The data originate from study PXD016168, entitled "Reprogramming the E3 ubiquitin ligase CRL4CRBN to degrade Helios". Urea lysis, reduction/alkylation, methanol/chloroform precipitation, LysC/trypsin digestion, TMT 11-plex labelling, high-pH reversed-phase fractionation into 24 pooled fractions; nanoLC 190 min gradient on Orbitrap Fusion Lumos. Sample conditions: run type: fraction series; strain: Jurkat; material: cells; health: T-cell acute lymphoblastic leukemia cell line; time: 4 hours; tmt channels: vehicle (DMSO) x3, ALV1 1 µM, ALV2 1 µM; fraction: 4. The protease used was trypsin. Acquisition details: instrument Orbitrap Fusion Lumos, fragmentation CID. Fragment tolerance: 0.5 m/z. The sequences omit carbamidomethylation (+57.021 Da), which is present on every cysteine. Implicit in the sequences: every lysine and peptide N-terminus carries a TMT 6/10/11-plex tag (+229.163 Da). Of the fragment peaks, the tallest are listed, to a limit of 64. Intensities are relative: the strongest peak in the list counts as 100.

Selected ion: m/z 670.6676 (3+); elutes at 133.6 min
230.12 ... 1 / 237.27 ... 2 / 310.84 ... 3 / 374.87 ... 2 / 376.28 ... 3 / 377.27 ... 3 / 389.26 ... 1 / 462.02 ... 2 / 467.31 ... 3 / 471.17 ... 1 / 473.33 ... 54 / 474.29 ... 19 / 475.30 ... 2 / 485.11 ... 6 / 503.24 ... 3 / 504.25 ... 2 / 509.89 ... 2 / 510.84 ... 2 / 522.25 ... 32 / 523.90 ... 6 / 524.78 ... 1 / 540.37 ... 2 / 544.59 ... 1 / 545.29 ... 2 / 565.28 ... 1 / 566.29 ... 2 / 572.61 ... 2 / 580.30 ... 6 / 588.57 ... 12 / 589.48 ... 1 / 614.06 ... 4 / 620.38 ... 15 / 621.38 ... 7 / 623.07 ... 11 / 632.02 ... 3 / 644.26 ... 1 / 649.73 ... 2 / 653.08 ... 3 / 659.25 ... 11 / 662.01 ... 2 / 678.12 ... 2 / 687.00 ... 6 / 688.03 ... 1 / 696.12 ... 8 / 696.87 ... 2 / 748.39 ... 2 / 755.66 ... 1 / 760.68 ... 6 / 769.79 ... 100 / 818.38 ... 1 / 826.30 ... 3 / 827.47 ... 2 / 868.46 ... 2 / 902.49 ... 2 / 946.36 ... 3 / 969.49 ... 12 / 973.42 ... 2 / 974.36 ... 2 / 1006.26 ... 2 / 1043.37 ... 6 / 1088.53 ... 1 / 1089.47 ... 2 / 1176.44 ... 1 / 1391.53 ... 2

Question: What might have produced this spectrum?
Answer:
1. CLYCFDSSQFPK [99%]

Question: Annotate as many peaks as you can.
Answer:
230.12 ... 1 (n/a) / 237.27 ... 2 (y2++) / 310.84 ... 3 (y3++) / 374.87 ... 2 (n/a) / 376.28 ... 3 (y1) / 377.27 ... 3 (n/a) / 389.26 ... 1 (n/a) / 462.02 ... 2 (y6++) / 467.31 ... 3 (n/a) / 471.17 ... 1 (n/a) / 473.33 ... 54 (y2) / 474.29 ... 19 (y2 M+1) / 475.30 ... 2 (n/a) / 485.11 ... 6 (n/a) / 503.24 ... 3 (b2) / 504.25 ... 2 (n/a) / 509.89 ... 2 (n/a) / 510.84 ... 2 (n/a) / 522.25 ... 32 (n/a) / 523.90 ... 6 (n/a) / 524.78 ... 1 (n/a) / 540.37 ... 2 (n/a) / 544.59 ... 1 (n/a) / 545.29 ... 2 (n/a) / 565.28 ... 1 (n/a) / 566.29 ... 2 (n/a) / 572.61 ... 2 (n/a) / 580.30 ... 6 (n/a) / 588.57 ... 12 (b7++) / 589.48 ... 1 (n/a) / 614.06 ... 4 (n/a) / 620.38 ... 15 (y3) / 621.38 ... 7 (y3 M+1) / 623.07 ... 11 (b8-H2O++) / 632.02 ... 3 (b8++) / 644.26 ... 1 (n/a) / 649.73 ... 2 (n/a) / 653.08 ... 3 (n/a) / 659.25 ... 11 (n/a) / 662.01 ... 2 (n/a) / 678.12 ... 2 (n/a) / 687.00 ... 6 (b9-H2O++) / 688.03 ... 1 (n/a) / 696.12 ... 8 (b9++) / 696.87 ... 2 (n/a) / 748.39 ... 2 (n/a) / 755.66 ... 1 (n/a) / 760.68 ... 6 (n/a) / 769.79 ... 100 (b10++) / 818.38 ... 1 (n/a) / 826.30 ... 3 (b4) / 827.47 ... 2 (n/a) / 868.46 ... 2 (n/a) / 902.49 ... 2 (n/a) / 946.36 ... 3 (n/a) / 969.49 ... 12 (n/a) / 973.42 ... 2 (n/a) / 974.36 ... 2 (n/a) / 1006.26 ... 2 (n/a) / 1043.37 ... 6 (n/a) / 1088.53 ... 1 (n/a) / 1089.47 ... 2 (n/a) / 1176.44 ... 1 (n/a) / 1391.53 ... 2 (n/a)